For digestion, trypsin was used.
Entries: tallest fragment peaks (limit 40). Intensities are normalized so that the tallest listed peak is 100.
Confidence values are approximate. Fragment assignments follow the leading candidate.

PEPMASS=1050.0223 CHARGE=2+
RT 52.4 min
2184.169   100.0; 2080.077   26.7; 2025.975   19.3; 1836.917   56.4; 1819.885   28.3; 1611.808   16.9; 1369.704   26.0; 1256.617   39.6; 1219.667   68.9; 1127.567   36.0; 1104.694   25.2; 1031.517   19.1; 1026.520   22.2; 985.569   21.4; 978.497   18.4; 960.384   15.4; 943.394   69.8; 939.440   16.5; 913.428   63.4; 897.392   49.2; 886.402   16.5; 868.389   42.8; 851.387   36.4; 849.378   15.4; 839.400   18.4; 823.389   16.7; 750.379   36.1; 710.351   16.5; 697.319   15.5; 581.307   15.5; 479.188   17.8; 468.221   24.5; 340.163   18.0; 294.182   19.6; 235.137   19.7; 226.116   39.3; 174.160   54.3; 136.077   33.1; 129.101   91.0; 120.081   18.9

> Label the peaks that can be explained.
129.101: y1-H2O; 913.428: y8; 1836.917: y16; 1256.617: y11; 750.379: y7; 1127.567: y10; 136.077: immonium Y; 1819.885: y16-NH3; 1369.704: y12; 468.221: int. PQNQ; 1026.520: y9; 294.182: y2; 120.081: immonium F; 340.163: int. PQN; 1611.808: y14; 710.351: int. PQNQLE; 581.307: int. PQNQL

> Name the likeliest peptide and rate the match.
YVPQNQLETLYGGNLDFK (prob. 99%)

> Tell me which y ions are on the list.
y2, y7, y8, y9, y10, y11, y12, y14 and y16.

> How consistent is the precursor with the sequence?
The calculated m/z is 1050.0258, so the error is -3.4 ppm.